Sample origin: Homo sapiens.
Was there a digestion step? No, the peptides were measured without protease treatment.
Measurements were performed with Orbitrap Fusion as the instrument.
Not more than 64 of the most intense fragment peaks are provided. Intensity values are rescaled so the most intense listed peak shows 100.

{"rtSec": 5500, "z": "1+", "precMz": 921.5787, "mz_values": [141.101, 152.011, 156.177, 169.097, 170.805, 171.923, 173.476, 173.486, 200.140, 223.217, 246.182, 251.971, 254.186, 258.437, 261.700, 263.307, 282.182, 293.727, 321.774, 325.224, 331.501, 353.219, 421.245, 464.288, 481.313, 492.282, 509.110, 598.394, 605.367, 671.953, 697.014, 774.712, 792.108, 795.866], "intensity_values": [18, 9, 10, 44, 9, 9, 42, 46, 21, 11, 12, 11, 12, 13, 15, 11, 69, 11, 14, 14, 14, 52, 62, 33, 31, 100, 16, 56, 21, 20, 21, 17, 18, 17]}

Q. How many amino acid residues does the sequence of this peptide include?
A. Its length is 9 residues.

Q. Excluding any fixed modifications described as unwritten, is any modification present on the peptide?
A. The answer is yes: cyclisation to pyroglutamate on the N-terminus.

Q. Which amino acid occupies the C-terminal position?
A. That is valine (V).

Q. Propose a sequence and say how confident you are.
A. [Gln->pyro-Glu]-QLVPALAKV [confident]

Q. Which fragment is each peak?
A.
246.182  y2
282.182  internal-PAL
353.219  internal-PALA
421.245  b4
464.288  a5
481.313  internal-PALAK
492.282  b5
598.394  y6
605.367  b6

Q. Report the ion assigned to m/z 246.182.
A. The m/z 246.182 peak is y2, meaning the last 2 residues (KV), charge 1+.

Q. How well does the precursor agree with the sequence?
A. That is an error of +2.1 ppm, since the calculated m/z is 921.5768.